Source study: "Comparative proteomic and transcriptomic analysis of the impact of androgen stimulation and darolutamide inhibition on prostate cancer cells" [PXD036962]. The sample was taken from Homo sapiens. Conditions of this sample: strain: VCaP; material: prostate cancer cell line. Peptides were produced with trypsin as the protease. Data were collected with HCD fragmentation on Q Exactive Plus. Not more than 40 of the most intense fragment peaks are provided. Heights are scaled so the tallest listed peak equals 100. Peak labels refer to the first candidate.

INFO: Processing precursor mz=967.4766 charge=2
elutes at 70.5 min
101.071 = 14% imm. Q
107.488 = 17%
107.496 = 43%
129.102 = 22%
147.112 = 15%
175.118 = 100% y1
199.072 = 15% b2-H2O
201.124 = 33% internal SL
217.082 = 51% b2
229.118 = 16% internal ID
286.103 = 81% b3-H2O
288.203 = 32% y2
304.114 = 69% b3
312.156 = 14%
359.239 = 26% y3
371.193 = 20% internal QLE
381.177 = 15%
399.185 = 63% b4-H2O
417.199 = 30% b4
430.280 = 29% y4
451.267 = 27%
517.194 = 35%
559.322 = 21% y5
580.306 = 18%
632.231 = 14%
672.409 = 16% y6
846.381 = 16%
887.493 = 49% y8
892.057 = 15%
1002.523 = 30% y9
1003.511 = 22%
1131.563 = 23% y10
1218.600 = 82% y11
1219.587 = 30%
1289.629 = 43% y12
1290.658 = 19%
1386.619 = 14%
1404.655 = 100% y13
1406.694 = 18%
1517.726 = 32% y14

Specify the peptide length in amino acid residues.
It has 18 residues.

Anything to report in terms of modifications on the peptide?
The answer is no.

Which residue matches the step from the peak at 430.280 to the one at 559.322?
The step is 129.042; glutamate (E) has residue mass 129.043 and matches it.

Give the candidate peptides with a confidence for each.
{"SESLIDASEDSQLEAAIR": "near certain"}

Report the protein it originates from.
UBX domain-containing protein 7 (UBXN7, O94888), residues 278 to 295.

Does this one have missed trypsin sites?
No missed sites.